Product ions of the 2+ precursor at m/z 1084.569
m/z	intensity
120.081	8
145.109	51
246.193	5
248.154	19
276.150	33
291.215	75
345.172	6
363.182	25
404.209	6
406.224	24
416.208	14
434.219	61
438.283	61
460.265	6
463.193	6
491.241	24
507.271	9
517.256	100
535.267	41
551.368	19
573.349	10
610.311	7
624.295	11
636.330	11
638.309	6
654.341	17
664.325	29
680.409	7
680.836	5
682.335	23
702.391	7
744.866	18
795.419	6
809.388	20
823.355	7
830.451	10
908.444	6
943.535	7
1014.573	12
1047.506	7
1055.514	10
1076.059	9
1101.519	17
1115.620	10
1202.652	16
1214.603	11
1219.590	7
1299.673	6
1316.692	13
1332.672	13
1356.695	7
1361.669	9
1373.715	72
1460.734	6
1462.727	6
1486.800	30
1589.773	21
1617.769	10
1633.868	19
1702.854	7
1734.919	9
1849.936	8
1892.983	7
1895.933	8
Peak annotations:
y1 291.215
y2 438.283
y3 551.368
y4 702.391
y5 830.451
y6 943.535
y7 1014.573
y8 1115.620
y9 1202.652
y10 1316.692
y11 1373.715
y12 1486.800
y13 1633.868
y14 1734.919
y16 1892.983
b1 276.150
b2 363.182
b3 434.219
b4 535.267
b5 682.335
b6 795.419
b14 1617.769
y10-NH3 1299.673
y11-NH3 1356.695
b2-H2O 345.172
b3-H2O 416.208
b4-H2O 517.256
b5-H2O 664.325
a1 248.154
a3 406.224
a4 507.271
a5 654.341
a14 1589.773
prec-NH3++ 1076.059
immonium F 120.081
cleaved tag 145.109
Possible sequences:
  [iTRAQ4plex]-MSATFIGNSTAIQELFK[iTRAQ4plex] and a sodium ion in place of a proton (+21.982 Da), position not fixed by the fragments (probable, 90%)
Neutral mass: 2167.123 Da

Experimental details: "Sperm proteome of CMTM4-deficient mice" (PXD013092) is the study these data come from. Organism of origin: Mus musculus. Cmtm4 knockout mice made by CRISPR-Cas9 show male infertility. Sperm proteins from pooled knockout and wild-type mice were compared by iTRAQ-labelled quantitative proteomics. Sample details: material: sperm; itraq mix: Cmtm4 knockout and wild type. Digestion enzyme: trypsin. Measurements were performed with Q Exactive as the instrument.